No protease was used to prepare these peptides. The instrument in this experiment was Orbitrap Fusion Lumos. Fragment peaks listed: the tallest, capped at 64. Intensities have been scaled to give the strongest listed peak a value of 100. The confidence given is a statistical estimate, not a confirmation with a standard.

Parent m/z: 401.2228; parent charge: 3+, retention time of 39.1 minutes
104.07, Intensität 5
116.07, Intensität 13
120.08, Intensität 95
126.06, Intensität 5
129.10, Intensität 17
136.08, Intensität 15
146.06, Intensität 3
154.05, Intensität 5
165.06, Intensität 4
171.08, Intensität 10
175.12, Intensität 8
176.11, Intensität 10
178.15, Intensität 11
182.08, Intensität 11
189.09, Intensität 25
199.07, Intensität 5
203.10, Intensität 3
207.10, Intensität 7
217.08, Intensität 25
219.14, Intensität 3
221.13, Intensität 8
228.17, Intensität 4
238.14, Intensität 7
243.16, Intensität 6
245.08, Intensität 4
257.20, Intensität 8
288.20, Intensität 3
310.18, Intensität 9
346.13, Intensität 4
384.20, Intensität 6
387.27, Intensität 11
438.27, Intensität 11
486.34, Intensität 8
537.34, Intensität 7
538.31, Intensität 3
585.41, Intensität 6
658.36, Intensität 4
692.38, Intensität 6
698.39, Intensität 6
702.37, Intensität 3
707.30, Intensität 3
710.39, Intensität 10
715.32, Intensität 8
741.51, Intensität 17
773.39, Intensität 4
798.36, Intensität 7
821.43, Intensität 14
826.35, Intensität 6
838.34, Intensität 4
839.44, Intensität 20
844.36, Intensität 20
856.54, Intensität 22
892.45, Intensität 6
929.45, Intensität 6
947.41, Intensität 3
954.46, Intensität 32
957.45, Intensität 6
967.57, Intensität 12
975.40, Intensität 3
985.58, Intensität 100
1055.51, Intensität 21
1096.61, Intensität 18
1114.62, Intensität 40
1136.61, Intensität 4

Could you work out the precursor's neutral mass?
Subtract 1.00728 from the m/z and multiply the result by 3: 1200.647 Da.

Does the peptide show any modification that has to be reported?
No, none.

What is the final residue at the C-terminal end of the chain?
Arginine [R].

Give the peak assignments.
y1	175.12
y2	288.20
y3	387.27
y4	486.34
y5	585.41
y6	741.51
y7	856.54
y8	985.58
y9	1114.62
b2	217.08
b3	346.13
y8-H2O	967.57
y9-H2O	1096.61
b2-H2O	199.07
a2	189.09

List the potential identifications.
SEEDRVVVIR
ID confidence: 0.99